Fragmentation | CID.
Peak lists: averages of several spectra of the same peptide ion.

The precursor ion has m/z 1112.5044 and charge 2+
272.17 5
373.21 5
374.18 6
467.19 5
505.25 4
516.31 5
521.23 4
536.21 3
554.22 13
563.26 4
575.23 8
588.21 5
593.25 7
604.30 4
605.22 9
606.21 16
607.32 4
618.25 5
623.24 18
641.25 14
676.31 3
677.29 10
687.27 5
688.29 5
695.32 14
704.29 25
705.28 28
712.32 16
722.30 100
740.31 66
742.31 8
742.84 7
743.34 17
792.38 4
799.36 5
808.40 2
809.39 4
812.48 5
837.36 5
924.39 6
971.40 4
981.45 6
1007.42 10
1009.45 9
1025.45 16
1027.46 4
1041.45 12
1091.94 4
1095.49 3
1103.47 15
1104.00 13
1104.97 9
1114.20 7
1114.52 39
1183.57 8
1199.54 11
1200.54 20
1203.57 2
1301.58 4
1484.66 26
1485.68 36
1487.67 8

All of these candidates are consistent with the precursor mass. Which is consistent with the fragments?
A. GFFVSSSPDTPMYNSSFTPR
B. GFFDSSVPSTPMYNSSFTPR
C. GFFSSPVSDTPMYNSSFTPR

Which one? B, GFFDSSVPSTPMYNSSFTPR. Ion matches (b and y): 9 for A, 15 for B and 8 for C.

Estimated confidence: 0.99
Ion assignments: y2 = 272.17 | y3 = 373.21 | y5 = 607.32 | y7 = 808.40 | y10 = 1199.54 | y13 = 1484.66 | y13++ = 742.84 | y14++ = 792.38 | b4 = 467.19 | b5 = 554.22 | b6 = 641.25 | b7 = 740.31 | b8 = 837.36 | b9 = 924.39 | b10 = 1025.45 | b5-H2O = 536.21 | b6-H2O = 623.24 | b7-H2O = 722.30 | b10-H2O = 1007.42 | a7 = 712.32 | a8 = 809.39 | precursor-H2O++ = 1103.47 | precursor-NH3++ = 1104.00 | internal PSTPMY = 677.29 | y13 M+1 = 1485.68